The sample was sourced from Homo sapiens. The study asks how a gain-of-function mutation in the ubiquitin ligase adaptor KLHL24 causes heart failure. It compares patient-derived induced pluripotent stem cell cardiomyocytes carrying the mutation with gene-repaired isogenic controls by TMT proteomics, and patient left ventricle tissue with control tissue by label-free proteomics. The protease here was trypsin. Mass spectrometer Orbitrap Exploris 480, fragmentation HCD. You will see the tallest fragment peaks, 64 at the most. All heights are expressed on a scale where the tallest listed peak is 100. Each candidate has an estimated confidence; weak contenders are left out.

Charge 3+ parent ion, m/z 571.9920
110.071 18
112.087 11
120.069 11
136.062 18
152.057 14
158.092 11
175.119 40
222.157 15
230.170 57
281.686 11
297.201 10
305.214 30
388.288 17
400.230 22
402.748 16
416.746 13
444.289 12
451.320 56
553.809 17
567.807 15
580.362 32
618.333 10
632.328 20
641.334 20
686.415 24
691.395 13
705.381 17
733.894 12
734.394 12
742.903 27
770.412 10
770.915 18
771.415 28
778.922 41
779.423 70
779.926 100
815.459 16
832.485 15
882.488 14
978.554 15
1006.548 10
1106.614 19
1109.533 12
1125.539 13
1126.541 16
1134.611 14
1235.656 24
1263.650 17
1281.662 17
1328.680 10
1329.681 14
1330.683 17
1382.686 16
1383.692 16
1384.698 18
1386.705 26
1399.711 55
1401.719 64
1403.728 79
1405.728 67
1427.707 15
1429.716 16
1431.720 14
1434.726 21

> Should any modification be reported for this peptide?
Yes, this peptide carries a TMTpro tag on the N-terminus and a TMTpro tag on K9.

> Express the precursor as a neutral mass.
That works out to 1712.954 Da: (m/z − 1.00728) × 3.

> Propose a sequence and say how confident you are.
[+304.2071]-RELESSQEK[+304.2071] [0.99]

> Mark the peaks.
451.32 is y1+; 580.36 is y2+; 882.49 is y5+; 832.49 is b4+; 416.75 is b4++; 1006.55 is b6+; 1134.61 is b7+; 567.81 is b7++; 1263.65 is b8+; 632.33 is b8++; 691.40 is y3-NH3+; 553.81 is y7-H2O++; 686.42 is b3-NH3+; 815.46 is b4-NH3+; 978.55 is a6+; 1106.61 is a7+; 1235.66 is a8+; 112.09 is Imm-R-NH3; 305.21 is tag ion

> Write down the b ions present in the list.
b4, b6, b7 and b8.